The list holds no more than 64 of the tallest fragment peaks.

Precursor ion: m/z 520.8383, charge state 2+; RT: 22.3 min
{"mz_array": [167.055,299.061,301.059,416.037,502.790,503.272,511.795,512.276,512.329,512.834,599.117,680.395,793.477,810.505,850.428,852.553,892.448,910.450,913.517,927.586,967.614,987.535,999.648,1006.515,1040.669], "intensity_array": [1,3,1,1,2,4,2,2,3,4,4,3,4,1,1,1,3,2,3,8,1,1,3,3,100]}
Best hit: KVRNVVRGL 60% or none of these 40%
Ions assigned: 512.329 is precursor-NH3++, 852.553 is b7, 1040.669 is precursor

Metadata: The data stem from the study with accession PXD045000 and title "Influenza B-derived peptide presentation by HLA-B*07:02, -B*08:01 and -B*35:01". Organism: Homo sapiens. These peptides were analyzed without prior protease digestion. The data come from Q Exactive.